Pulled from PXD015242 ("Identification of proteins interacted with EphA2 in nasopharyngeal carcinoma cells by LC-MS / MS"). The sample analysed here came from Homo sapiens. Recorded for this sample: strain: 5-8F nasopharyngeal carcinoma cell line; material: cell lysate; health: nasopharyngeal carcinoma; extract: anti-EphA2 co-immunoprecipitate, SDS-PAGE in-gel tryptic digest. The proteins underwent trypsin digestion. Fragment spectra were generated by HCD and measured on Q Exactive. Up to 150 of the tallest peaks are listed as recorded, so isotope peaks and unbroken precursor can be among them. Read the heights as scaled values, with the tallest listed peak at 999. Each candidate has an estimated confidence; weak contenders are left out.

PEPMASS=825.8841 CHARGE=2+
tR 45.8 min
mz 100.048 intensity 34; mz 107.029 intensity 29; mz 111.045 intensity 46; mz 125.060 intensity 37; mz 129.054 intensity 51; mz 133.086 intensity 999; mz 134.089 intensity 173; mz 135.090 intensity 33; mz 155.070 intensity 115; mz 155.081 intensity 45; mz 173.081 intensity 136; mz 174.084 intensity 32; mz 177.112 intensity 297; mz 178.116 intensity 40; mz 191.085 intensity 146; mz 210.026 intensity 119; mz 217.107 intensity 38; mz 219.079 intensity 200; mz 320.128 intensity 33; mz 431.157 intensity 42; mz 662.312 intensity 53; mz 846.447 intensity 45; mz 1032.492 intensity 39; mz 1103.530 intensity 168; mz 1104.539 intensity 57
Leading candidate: M(+15.99)ATEVAADALGEE(+14.02)WK (confidence 20%); alternatively M(+15.99)ATEVAADALGE(+14.02)EWK (confidence 20%)
What each peak is (best match): 662.312 (y5), 1032.492 (y9), 1103.530 (y10), 219.079 (b2), 320.128 (b3), 155.081 (b2-CH4SO), 431.157 (b4-H2O), 191.085 (a2), 1104.539 (y10 13C)